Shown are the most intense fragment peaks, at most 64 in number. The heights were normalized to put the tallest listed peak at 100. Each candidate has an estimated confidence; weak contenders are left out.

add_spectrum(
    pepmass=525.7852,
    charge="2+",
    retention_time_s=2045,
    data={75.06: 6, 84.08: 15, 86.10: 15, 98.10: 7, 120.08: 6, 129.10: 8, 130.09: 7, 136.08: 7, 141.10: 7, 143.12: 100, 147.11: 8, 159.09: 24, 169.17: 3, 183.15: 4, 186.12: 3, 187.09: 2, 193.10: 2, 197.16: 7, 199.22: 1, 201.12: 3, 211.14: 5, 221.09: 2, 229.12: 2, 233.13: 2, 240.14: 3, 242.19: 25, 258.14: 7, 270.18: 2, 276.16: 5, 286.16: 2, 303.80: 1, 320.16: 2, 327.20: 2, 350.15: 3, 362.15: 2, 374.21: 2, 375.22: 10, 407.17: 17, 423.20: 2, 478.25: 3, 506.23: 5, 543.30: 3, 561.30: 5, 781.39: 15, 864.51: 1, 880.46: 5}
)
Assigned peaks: {"84.08": "imm. K-NH3", "86.10": "imm. L/I", "129.10": "y1-H2O", "130.09": "y1-NH3", "136.08": "imm. Y", "143.12": "a1", "147.11": "y1", "159.09": "imm. W", "193.10": "int. GY-CO", "201.12": "int. VE-CO", "221.09": "int. GY", "229.12": "int. VE", "242.19": "a2", "258.14": "y2-H2O", "270.18": "b2", "276.16": "y2", "286.16": "int. WV", "320.16": "int. VGY", "327.20": "b3", "350.15": "int. YW", "375.22": "y3", "407.17": "int. GYW", "543.30": "y4-H2O", "561.30": "y4", "781.39": "y6", "880.46": "y7"}
ID: [Carbamidomethyl]-IVGYWVEK
Confidence in the match: 90%
Monoisotopic mass: 1049.5546 Da
Error: +1.2 ppm
Backbone bonds with an ion: 7 of 7
Protein match: Titin (Ttn, A2ASS6)
Residues: 30661-30668
Species: Mus musculus
Observed mass: 1049.556 Da

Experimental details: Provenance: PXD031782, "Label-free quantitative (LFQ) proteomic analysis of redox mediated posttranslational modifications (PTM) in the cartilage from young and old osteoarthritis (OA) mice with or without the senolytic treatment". The sample analysed here came from Mus musculus. The sample: strain: C57BL/6; material: knee joint cartilage; health: osteoarthritis (anterior cruciate ligament transection). The protein sample was treated with trypsin for digestion. MS used: Q Exactive HF.